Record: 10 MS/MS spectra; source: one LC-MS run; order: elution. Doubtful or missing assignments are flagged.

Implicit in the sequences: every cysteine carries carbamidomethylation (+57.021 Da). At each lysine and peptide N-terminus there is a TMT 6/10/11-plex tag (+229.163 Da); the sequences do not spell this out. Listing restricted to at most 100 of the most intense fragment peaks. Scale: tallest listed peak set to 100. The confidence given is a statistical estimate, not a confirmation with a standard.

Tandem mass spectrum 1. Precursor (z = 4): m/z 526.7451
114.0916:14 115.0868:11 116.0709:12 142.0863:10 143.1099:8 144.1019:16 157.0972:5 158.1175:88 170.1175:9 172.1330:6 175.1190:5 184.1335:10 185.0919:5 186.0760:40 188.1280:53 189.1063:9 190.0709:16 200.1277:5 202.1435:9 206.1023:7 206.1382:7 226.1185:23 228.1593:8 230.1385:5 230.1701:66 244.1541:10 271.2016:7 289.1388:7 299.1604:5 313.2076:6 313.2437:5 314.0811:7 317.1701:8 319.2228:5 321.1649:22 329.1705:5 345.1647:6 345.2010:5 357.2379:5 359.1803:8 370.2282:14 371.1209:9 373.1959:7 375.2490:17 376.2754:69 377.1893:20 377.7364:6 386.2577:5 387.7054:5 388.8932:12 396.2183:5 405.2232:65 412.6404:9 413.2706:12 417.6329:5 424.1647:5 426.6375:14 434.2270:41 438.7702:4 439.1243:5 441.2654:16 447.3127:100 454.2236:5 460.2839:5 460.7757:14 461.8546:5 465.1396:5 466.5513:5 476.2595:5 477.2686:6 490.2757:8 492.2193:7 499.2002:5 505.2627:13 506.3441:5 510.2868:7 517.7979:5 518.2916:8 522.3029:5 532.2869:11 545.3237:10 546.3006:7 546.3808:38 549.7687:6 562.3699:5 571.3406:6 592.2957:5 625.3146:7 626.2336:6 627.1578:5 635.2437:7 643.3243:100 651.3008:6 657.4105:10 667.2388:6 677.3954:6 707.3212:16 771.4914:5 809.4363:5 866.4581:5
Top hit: M[+15.9949]GASDPSDSSDPQVAK, carrying a calcium ion in place of two protons (+37.947 Da) at an undetermined site
Estimated probability: 0.90
Assigned peaks:
- y1, 376.2754
- y2, 447.3127
- y3, 546.3808
- y5, 771.4914
- y8(2+), 549.7687
- b2, 434.2270
- b3, 505.2627
- b4, 592.2957
- b5, 707.3212
- y4-17, 657.4105
- y5-17(2+), 377.7364
- y6-17(2+), 454.2236
- b2-64, 370.2282
- b3-64, 441.2654
- b5-64, 643.3243
- a3, 477.2686
- internal-PSDSSD[+37.9469], 627.1578
- intact tag, 230.1701

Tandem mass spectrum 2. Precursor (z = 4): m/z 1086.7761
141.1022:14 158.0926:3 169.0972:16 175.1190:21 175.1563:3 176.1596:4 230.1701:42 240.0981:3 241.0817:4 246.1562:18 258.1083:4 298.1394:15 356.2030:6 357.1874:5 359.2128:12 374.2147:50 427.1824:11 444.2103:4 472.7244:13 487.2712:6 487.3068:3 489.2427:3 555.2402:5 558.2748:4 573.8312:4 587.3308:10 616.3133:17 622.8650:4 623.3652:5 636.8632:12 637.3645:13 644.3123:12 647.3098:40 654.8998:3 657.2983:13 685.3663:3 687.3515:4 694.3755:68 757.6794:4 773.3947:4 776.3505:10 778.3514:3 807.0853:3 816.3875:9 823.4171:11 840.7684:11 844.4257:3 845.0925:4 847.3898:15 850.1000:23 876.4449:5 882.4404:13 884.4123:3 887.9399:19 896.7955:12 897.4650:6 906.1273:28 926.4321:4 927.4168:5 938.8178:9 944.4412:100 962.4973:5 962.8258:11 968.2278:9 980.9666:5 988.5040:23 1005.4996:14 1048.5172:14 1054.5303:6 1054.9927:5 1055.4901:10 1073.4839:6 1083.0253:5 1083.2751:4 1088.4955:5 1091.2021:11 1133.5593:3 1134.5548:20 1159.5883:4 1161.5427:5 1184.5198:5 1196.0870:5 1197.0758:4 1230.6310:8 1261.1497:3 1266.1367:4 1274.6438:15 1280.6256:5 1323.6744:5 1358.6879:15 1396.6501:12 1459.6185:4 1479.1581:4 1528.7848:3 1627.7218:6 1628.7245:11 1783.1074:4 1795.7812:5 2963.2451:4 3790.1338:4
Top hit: EQEAEKVDEEEGEKTEPAPAEEQEPAEGTDQAR picked at isotope +1
Estimated probability: 0.99
Assigned peaks:
- y1, 175.1190
- y2, 246.1562
- y3, 374.2147
- y4, 489.2427
- y6, 647.3098
- y7, 776.3505
- y8, 847.3898
- y9, 944.4412
- y9(2+), 472.7244
- y10, 1073.4839
- y13, 1459.6185
- y15, 1627.7218
- b1, 359.2128
- b2, 487.2712
- b3, 616.3133
- b4, 687.3515
- b5, 816.3875
- b6(2+), 587.3308
- b7(2+), 636.8632
- b8(2+), 694.3755
- b10(2+), 823.4171
- b11(2+), 887.9399
- b13(2+), 980.9666
- b14(2+), 1159.5883
- b14(3+), 773.3947
- b15(3+), 807.0853
- b16(2+), 1274.6438
- b16(3+), 850.1000
- b17(3+), 882.4404
- b18(2+), 1358.6879
- b18(3+), 906.1273
- y1-17, 158.0926
- y3-18, 356.2030
- y3-17, 357.1874
- y9-18, 926.4321
- y9-17, 927.4168
- y11-17, 1184.5198
- b8-18(2+), 685.3663
- b16-17(2+), 1266.1367
- internal-PA-28, 141.1022
- internal-PA, 169.0972
- internal-QE-18, 240.0981
- internal-QE, 258.1083
- internal-EPA, 298.1394
- internal-PAEE, 427.1824
- internal-EK, 487.3068
- internal-PAEEQ, 555.2402
- intact tag, 230.1701
- b7(2+) iso1, 637.3645
- y15 iso1, 1628.7245

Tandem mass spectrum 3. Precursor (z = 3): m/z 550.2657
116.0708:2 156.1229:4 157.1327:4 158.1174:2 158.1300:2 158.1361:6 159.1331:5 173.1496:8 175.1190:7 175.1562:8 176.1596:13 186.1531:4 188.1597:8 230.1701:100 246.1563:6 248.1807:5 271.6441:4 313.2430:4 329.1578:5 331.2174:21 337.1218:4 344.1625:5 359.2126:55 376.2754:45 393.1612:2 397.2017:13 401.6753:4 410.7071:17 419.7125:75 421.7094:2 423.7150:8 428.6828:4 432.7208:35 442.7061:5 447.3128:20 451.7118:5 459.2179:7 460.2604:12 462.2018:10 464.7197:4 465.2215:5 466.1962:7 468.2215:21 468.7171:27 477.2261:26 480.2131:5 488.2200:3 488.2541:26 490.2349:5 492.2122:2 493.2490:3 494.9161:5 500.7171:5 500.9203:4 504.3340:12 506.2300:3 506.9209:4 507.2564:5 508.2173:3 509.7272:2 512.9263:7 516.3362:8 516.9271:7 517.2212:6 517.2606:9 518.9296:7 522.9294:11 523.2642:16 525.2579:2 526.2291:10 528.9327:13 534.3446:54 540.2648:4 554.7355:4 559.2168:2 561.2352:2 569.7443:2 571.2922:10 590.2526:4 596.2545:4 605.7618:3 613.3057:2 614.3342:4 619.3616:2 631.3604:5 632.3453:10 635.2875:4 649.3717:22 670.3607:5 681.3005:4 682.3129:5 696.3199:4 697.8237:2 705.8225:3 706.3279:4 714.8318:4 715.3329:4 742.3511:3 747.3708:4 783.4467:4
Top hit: EEM[+15.9949]VLDDSAK plus a calcium ion in place of two protons (+37.947 Da), site not determined
Estimated probability: 0.90
Assigned peaks:
- y1, 376.2754
- y2, 447.3128
- y3, 534.3446
- y4, 649.3717
- y5(2+), 401.6753
- b1, 359.2126
- b2, 488.2541
- b3, 635.2875
- y3-18, 516.3362
- y4-18, 631.3604
- y4-17, 632.3453
- y5-17(2+), 393.1612
- b3-64, 571.2922
- b4-64, 670.3607
- b5-64, 783.4467
- a1, 331.2174
- a2, 460.2604
- prec-64(3+), 528.9327
- intact tag, 230.1701

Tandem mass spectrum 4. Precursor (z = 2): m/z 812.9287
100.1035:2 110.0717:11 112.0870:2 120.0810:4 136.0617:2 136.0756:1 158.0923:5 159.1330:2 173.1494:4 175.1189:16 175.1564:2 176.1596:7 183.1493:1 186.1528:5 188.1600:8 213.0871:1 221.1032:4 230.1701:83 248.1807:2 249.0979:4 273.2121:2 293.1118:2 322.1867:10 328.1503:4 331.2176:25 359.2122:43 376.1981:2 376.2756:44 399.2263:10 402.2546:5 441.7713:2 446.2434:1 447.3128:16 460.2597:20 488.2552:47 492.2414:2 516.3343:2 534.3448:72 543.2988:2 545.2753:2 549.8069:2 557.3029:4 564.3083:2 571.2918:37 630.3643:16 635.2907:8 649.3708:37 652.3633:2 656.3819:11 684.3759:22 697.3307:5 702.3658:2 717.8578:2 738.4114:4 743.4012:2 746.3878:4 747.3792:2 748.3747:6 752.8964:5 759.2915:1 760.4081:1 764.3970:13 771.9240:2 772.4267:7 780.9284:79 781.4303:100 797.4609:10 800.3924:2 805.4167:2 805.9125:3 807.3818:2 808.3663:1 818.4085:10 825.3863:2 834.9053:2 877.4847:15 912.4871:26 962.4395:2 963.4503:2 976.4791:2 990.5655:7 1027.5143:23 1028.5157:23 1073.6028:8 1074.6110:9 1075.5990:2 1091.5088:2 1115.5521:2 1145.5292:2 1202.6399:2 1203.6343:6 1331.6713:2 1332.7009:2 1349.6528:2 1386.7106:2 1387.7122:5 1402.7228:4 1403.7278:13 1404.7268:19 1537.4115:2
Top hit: unidentified

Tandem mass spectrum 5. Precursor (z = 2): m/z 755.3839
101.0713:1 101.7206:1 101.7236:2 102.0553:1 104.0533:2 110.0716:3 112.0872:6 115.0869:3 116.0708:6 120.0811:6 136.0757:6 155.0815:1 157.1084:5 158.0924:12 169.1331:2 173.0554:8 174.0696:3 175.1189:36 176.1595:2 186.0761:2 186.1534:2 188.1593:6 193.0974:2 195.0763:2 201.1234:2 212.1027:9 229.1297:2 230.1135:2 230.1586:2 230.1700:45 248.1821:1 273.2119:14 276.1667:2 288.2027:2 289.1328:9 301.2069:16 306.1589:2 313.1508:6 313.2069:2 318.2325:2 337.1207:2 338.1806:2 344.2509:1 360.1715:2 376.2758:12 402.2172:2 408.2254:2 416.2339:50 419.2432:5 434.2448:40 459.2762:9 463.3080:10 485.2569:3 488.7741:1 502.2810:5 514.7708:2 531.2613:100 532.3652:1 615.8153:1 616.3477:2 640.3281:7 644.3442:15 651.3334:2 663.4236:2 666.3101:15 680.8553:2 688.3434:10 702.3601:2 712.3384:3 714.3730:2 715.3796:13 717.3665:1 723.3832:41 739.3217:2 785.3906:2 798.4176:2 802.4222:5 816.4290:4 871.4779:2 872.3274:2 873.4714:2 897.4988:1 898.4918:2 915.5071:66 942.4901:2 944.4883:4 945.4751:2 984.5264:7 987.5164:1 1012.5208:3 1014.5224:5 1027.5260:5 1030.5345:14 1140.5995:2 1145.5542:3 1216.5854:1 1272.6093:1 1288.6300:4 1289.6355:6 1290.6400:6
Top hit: ADN[+0.9840]LATQM[+15.9949]LMR
Estimated probability: 0.99
Assigned peaks:
- y1, 175.1189
- y2, 306.1589
- y3, 419.2432
- b1, 301.2069
- b2, 416.2339
- b3, 531.2613
- b4, 644.3442
- b5, 715.3796
- b6, 816.4290
- b7, 944.4883
- y1-18, 157.1084
- y1-17, 158.0924
- y2-17, 289.1328
- y3-17, 402.2172
- y4-64, 502.2810
- y7-64, 802.4222
- y8-64, 915.5071
- y9-64, 1030.5345
- y10-64, 1145.5542
- b6-18, 798.4176
- b8-64, 1027.5260
- a1, 273.2119
- a4, 616.3477
- prec-64(2+), 723.3832
- Q immonium, 101.0713
- M immonium, 104.0533
- R-17 immonium, 112.0872
- intact tag, 230.1700

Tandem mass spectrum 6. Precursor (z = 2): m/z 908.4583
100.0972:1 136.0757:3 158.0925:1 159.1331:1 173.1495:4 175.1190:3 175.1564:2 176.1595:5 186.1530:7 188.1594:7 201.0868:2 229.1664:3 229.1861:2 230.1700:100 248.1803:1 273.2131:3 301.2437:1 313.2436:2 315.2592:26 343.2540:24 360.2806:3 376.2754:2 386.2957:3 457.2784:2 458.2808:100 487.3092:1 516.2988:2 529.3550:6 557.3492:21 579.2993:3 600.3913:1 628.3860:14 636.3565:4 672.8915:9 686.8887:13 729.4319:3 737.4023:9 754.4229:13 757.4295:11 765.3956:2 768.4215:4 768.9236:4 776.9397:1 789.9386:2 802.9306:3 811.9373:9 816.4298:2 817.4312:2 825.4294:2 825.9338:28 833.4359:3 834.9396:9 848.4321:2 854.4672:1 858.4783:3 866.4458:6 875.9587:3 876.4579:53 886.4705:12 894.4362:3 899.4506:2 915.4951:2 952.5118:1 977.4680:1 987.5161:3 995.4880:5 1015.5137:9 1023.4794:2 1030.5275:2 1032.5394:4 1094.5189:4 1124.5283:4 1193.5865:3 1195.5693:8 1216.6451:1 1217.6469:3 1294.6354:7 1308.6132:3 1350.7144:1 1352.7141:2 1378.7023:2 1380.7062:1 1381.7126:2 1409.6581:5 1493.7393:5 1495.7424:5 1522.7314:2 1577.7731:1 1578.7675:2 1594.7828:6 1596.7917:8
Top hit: IDVAEEEKYDM[+15.9949]
Estimated probability: 0.99
Assigned peaks:
- b1, 343.2540
- b2, 458.2808
- b3, 557.3492
- b4, 628.3860
- b5, 757.4295
- b6, 886.4705
- b7, 1015.5137
- b8(2+), 686.8887
- b9(2+), 768.4215
- b10(2+), 825.9338
- y4-64, 737.4023
- y5-64, 866.4458
- y6-64, 995.4880
- y7-64, 1124.5283
- y8-64, 1195.5693
- y9-64, 1294.6354
- y10-64, 1409.6581
- a1, 315.2592
- a3, 529.3550
- a4, 600.3913
- a5, 729.4319
- a6, 858.4783
- a7, 987.5161
- prec-64(2+), 876.4579
- prec-18(2+), 899.4506
- internal-AE, 201.0868
- internal-EK, 487.3092
- internal-KYD, 636.3565
- internal-EKYD, 765.3956
- Y immonium, 136.0757
- intact tag, 230.1700
- b9(2+) iso1, 768.9236

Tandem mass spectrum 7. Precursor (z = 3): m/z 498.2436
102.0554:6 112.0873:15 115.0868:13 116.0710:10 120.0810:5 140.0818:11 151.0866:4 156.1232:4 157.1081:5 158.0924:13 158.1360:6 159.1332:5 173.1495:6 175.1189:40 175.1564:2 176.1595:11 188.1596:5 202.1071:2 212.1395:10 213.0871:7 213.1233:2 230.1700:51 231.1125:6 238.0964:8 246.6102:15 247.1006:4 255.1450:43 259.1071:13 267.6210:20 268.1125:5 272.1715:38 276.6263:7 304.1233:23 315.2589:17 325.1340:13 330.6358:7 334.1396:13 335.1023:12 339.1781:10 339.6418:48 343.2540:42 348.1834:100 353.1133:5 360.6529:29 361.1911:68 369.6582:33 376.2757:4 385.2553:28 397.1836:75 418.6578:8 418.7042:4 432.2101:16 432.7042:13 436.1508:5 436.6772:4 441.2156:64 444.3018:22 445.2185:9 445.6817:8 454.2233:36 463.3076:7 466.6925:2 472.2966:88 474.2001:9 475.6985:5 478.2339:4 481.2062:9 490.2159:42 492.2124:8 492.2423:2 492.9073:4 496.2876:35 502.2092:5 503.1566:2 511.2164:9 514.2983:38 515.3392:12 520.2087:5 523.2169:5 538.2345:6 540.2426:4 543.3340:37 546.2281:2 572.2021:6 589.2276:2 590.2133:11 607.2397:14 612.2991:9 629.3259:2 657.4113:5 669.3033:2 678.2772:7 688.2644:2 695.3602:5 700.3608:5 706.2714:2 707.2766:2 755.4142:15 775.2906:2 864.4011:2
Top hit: LEAPDADELPR, carrying a calcium ion in place of two protons (+37.947 Da) at an undetermined site
Estimated probability: 0.90
Assigned peaks:
- y1, 175.1189
- y2, 272.1715
- y3, 385.2553
- y4, 514.2983
- y5, 629.3259
- y6, 700.3608
- y8(2+), 475.6985
- y9(2+), 511.2164
- b1, 343.2540
- b2, 472.2966
- b3, 543.3340
- b6, 864.4011
- y1-18, 157.1081
- y1-17, 158.0924
- y2-17, 255.1450
- y4-18, 496.2876
- y5-17, 612.2991
- y7-17(2+), 418.6578
- y8-18(2+), 466.6925
- y9-18(2+), 502.2092
- a1, 315.2589
- a2, 444.3018
- a3, 515.3392
- prec-18(3+), 492.2423
- E immonium, 102.0554
- R-17 immonium, 112.0873
- intact tag, 230.1700

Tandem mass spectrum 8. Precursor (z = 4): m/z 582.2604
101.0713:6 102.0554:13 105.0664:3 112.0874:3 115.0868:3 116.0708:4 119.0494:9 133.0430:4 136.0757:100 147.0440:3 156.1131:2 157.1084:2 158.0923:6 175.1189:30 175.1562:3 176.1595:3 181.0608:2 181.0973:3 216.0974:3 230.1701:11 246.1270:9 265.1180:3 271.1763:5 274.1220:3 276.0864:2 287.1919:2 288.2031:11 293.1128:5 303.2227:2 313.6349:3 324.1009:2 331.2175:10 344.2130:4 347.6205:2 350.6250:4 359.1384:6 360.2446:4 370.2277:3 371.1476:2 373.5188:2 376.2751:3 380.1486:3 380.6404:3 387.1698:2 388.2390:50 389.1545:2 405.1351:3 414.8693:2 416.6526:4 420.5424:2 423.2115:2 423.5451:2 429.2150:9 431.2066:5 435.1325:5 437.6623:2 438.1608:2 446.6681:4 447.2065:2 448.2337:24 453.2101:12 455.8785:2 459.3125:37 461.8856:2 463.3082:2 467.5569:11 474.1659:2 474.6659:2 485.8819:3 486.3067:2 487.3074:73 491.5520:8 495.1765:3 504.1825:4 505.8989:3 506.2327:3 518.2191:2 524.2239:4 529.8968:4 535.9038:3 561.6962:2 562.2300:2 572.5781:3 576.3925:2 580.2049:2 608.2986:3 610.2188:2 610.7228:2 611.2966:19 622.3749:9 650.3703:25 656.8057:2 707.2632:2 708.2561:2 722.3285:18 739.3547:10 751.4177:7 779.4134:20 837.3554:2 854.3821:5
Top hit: TGVYELSQPDDDQYCLR with a calcium ion in place of two protons (+37.947 Da) (unlocalised)
Estimated probability: 0.90
Assigned peaks:
- y1, 175.1189
- y2, 288.2031
- y3, 448.2337
- y4, 611.2966
- y5, 739.3547
- y6, 854.3821
- y7(2+), 504.1825
- y8(2+), 561.6962
- y9(2+), 610.2188
- b1, 331.2175
- b2, 388.2390
- b3, 487.3074
- b4, 650.3703
- b5, 779.4134
- y1-18, 157.1084
- y1-17, 158.0923
- y2-17, 271.1763
- y3-17, 431.2066
- y5-17, 722.3285
- y6-17, 837.3554
- y7-18(2+), 495.1765
- b2-18, 370.2277
- a1, 303.2227
- a2, 360.2446
- a3, 459.3125
- a4, 622.3749
- a5, 751.4177
- internal-SQ, 216.0974
- internal-CL-28, 246.1270
- internal-YE-28, 265.1180
- internal-CL, 274.1220
- internal-YE, 293.1128
- internal-YC, 324.1009
- Q immonium, 101.0713
- E immonium, 102.0554
- R-17 immonium, 112.0874
- C(cam) immonium, 133.0430
- Y immonium, 136.0757
- intact tag, 230.1701
- y9(2+) iso1, 610.7228

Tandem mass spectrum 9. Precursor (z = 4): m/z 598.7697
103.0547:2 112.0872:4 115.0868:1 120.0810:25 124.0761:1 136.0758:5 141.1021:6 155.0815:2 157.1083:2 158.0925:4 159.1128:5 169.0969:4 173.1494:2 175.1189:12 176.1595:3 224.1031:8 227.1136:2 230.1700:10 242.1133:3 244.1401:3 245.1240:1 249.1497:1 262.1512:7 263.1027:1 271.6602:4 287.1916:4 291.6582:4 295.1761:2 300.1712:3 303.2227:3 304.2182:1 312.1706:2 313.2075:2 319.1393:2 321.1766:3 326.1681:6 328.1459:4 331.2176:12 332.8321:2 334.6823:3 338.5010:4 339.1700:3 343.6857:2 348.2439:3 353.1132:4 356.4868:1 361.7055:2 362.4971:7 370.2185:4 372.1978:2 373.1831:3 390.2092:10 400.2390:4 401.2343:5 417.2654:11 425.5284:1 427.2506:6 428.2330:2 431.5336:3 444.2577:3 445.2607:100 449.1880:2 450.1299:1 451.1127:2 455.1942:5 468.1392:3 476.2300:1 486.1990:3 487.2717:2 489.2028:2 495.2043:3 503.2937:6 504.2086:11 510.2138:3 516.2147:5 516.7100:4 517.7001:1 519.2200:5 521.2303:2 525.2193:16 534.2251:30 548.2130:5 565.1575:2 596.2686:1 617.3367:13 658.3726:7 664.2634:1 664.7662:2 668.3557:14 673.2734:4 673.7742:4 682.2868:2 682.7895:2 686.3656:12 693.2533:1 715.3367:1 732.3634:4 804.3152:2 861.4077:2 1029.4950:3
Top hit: TNPGSVFDYDPAEDNIQSR plus a calcium ion in place of two protons (+37.947 Da), site not determined
Estimated probability: 0.90
Assigned peaks:
- y1, 175.1189
- y2, 262.1512
- y3, 390.2092
- y4, 503.2937
- y5, 617.3367
- y6, 732.3634
- y7, 861.4077
- y9, 1029.4950
- y11(2+), 673.2734
- y13(2+), 804.3152
- y18(4+), 516.2147
- b1, 331.2176
- b2, 445.2607
- b5, 686.3656
- y1-18, 157.1083
- y1-17, 158.0925
- y2-18, 244.1401
- y2-17, 245.1240
- y3-18, 372.1978
- y3-17, 373.1831
- y6-17, 715.3367
- y11-18(2+), 664.2634
- b2-18, 427.2506
- b2-17, 428.2330
- b5-18, 668.3557
- a1, 303.2227
- a2, 417.2654
- a5, 658.3726
- internal-PA-28, 141.1021
- internal-PG, 155.0815
- internal-PA, 169.0969
- internal-PGS-18, 224.1031
- internal-PGS, 242.1133
- internal-FD, 263.1027
- internal-D[+37.9469]PAE, 451.1127
- R-17 immonium, 112.0872
- F immonium, 120.0810
- Y immonium, 136.0758
- intact tag, 230.1700
- y11(2+) iso1, 673.7742

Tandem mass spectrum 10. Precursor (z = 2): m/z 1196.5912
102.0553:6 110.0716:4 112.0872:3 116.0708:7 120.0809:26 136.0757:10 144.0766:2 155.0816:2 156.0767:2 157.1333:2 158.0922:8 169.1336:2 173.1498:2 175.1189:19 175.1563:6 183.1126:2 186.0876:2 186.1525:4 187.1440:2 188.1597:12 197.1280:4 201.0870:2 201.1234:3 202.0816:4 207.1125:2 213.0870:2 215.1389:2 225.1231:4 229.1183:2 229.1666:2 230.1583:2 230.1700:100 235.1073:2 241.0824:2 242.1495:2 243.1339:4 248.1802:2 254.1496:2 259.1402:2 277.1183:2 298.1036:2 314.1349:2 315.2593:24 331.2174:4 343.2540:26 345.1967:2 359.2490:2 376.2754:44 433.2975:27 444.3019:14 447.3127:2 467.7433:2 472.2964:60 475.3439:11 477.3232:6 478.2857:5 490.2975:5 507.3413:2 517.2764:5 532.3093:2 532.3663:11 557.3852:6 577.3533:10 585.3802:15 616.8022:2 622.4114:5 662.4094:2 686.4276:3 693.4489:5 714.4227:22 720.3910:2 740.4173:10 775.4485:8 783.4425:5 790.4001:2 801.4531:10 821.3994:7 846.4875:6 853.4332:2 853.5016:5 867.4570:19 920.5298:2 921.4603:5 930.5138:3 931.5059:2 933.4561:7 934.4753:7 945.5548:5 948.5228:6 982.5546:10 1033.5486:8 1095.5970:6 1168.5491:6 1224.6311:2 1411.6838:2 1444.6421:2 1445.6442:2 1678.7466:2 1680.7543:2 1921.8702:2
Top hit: IEIESFFEGEDFSE[+14.0157]TLTR
Estimated probability: 0.85
Runners-up: anything else (0.15)
Assigned peaks:
- y1, 175.1189
- y4, 490.2975
- y6, 720.3910
- y7, 867.4570
- y10, 1168.5491
- y14, 1678.7466
- b1, 343.2540
- b2, 472.2964
- b3, 585.3802
- b4, 714.4227
- b5, 801.4531
- b6, 948.5228
- b7, 1095.5970
- b8, 1224.6311
- y1-17, 158.0922
- y2-17, 259.1402
- b5-18, 783.4425
- b6-18, 930.5138
- a1, 315.2593
- a2, 444.3019
- a3, 557.3852
- a4, 686.4276
- a6, 920.5298
- E immonium, 102.0553
- R-17 immonium, 112.0872
- F immonium, 120.0809
- intact tag, 230.1700

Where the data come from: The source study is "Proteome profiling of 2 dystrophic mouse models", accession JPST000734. The sample was prepared from Mus musculus. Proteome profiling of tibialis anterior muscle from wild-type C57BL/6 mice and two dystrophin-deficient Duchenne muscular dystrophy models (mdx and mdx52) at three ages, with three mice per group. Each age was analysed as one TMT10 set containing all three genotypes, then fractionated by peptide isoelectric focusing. Conditions of this sample: strain: C57BL/6 background; material: tibialis anterior muscle; health: mixed: healthy and Duchenne muscular dystrophy models; time: 16 weeks of age; multiplexed genotypes: wild type, mdx, mdx52 (3 mice each); fraction: IEF fraction 08. Digestion of the proteins employed trypsin. Data were collected with HCD fragmentation on Q Exactive.